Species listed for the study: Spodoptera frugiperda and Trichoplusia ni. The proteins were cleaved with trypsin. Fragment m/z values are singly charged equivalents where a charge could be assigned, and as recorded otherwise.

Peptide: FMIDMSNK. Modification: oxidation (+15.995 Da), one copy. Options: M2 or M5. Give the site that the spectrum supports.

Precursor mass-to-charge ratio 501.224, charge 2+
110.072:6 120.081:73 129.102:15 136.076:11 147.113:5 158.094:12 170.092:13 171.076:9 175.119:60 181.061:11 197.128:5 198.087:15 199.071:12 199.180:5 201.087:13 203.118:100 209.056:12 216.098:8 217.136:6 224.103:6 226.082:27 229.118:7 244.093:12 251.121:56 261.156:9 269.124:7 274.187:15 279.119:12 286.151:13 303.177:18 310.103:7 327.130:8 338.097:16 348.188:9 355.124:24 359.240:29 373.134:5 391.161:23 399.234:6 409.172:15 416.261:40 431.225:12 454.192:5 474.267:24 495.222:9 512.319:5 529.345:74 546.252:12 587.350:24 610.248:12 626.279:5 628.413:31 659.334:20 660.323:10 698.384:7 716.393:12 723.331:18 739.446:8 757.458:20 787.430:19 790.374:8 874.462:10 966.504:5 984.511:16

b2 at 279.119, y5 at 610.248 and y6 at 723.331 will fit M5 but will not fit M2. M5 is the site: FMIDM[Oxidation]SNK.

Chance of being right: 99%
Fragment assignments:
- 120.081: Imm-F
- 129.102: y1-H2O
- 147.113: y1
- 251.121: a2
- 261.156: y2
- 279.119: b2
- 348.188: y3
- 431.225: y4-CH4SO
- 495.222: y4
- 546.252: y5-CH4SO
- 610.248: y5
- 659.334: y6-CH4SO
- 723.331: y6
- 790.374: y7-CH4SO